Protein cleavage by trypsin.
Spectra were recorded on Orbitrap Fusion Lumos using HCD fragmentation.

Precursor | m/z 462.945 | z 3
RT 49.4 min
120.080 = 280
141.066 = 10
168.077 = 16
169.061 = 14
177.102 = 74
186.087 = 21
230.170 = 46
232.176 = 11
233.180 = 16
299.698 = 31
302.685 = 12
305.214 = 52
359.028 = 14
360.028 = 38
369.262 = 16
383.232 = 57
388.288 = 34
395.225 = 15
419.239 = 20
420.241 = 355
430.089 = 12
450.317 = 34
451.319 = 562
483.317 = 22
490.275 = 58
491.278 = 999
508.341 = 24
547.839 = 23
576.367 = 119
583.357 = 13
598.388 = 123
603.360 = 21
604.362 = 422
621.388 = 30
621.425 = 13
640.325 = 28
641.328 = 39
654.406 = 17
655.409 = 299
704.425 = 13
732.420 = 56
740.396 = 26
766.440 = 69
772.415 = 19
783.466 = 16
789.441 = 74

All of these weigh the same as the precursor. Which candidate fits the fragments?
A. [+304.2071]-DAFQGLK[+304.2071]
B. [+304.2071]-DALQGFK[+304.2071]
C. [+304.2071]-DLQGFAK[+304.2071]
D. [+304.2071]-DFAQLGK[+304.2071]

B. Matches among the b and y ions: 4 for A, 10 for B, 2 for C and 4 for D.

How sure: 99%
Assignments: b2 (491.278), y1 (451.319), b3 (604.362), b1 (420.241), y3 (655.409), imm(F) (120.080), y2 (598.388), a3 (576.367), b5 (789.441), y4-17 (766.440), b4 (732.420), tag ion (305.214), y2^2+ (299.698), int(QG) (186.087), b5-17 (772.415), y4 (783.466), a4 (704.425)